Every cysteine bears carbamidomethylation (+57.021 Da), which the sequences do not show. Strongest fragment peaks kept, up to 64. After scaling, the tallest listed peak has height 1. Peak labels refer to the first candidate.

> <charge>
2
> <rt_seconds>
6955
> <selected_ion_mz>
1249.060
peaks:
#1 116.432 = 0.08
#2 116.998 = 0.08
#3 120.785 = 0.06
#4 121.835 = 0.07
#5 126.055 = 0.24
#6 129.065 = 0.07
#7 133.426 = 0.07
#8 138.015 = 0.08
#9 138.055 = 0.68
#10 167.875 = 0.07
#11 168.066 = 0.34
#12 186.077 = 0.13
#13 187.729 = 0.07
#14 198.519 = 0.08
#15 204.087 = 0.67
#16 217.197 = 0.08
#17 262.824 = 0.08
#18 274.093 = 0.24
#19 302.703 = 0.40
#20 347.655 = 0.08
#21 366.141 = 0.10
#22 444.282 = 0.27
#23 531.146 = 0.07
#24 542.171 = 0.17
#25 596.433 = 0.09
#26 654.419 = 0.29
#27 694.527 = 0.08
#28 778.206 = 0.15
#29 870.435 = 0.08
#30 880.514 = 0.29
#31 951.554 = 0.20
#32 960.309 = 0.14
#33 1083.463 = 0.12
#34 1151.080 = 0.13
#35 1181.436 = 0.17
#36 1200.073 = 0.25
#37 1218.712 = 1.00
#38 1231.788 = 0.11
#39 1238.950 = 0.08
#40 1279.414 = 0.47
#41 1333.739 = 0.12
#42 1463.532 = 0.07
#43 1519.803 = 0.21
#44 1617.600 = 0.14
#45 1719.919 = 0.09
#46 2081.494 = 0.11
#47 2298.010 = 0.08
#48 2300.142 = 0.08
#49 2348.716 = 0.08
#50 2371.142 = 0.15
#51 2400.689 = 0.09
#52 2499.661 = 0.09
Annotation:
y(4): 444.282
y(6) +PL: 654.419
y(8) +PE: 880.514
y(9) +A: 951.554
y(12) +PGL: 1218.712
y(13) +D: 1333.739
y(15) +GE: 1519.803
y(17) +SL: 1719.919
b(6): 778.206
b(11): 1279.414
b(15): 1617.600
b(8)-H2O: 960.309
b(11)-H3PO4: 1181.436
prec-H3PO4²⁺: 1200.073
Match: KGS[Phospho]S[Phospho]EESLGEDPGLAPEPLPTVK [probable]
Modifications: phosphorylation on S3 and phosphorylation on S4
Molecular formula: C101H167N25O44P2
Monoisotopic mass: 2496.1074 Da
Bonds covered: 8 of 22
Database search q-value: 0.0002
Source protein: Ankyrin-2 (ANK2, Q01484)
Protein's organism: Homo sapiens
Measured neutral mass: 2496.105 Da

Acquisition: This sample is of Homo sapiens origin. Sample conditions: material: brain tissue, CA1 field of hippocampus; clinical group: Alzheimer's disease (Braak stage III-IV); extract: Fe(III)-IMAC phosphopeptide enrichment. Cleavage enzyme: trypsin. Fragmentation: HCD; instrument: Q Exactive HF.